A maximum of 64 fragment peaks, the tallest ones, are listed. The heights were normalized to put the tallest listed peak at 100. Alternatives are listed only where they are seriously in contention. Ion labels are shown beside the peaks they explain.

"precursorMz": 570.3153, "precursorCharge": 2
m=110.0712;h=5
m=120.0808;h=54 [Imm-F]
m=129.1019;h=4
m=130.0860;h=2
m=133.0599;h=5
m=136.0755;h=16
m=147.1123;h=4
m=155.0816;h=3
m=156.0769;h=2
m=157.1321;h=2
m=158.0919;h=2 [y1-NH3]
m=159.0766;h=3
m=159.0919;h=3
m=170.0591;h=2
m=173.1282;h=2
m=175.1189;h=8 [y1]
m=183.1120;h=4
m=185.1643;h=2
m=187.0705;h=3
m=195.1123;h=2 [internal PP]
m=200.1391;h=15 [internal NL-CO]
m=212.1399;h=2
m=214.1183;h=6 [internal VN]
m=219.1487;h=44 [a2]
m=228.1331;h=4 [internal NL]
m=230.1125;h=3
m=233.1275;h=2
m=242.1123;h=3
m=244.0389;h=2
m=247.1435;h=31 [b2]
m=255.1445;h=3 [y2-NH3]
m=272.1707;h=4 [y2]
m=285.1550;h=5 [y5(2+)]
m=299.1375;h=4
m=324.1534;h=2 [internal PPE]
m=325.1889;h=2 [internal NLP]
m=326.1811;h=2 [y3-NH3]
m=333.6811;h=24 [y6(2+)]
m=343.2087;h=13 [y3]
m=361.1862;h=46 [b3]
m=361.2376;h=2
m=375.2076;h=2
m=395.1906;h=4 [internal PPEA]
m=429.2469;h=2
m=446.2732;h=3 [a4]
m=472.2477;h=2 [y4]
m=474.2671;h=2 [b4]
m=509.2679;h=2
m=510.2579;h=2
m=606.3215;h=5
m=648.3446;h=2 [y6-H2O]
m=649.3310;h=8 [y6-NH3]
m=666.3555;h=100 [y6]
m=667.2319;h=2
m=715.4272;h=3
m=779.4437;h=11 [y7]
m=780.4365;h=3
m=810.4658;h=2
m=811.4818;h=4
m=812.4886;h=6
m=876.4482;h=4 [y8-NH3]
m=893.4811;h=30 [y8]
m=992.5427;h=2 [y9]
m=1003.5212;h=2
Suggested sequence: FVNLPPEAPR 0.99
Mods: none | Formula: C53H82N14O14 | Precursor error: +2.2 ppm | Share of listed intensity explained: 79% | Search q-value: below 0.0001 | Residues the ladder does not order: none

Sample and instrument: The digestion used trypsin. Data were collected with HCD fragmentation on Q Exactive.